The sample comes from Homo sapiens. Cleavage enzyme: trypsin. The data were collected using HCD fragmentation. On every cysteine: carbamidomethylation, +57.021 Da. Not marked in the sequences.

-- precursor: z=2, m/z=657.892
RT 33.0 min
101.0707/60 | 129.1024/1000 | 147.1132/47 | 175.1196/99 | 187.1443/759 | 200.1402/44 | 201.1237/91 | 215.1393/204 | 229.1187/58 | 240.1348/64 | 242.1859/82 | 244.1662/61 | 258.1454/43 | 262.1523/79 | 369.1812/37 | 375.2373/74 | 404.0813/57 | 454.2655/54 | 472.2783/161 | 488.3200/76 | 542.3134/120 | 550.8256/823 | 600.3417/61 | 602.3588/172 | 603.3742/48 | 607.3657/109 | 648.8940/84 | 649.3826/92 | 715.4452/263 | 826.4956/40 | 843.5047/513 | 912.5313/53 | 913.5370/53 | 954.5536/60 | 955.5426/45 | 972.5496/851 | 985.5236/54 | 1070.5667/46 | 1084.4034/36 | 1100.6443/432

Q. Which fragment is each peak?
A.
ion	m/z
y1 +R	175.1196
y2 +S	262.1523
y3 +L	375.2373
y4 +L	488.3200
y5 +N	602.3588
y6 +L	715.4452
y7 +Q	843.5047
y8 +E	972.5496
y9 +K	1100.6443
y9²⁺	550.8256
y10²⁺ +L	607.3657
b2 +TL	215.1393
b4 +KE	472.2783
b5 +Q	600.3417
y9-NH3²⁺	542.3134
b4-H2O	454.2655
a2	187.1443
parent-H2O²⁺	648.8940
parent-NH3²⁺	649.3826
int LS	201.1237
int KE-H2O	240.1348
int LK	242.1859
int KE	258.1454
Imm-Q	101.0707

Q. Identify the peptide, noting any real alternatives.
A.
#1 TLKEQLNLLSR - near certain

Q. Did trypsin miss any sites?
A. 1, located after K3.

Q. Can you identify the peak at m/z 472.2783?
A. Peak at m/z 472.2783, assigned b4: the first 4 residues (TLKE), charge 1+.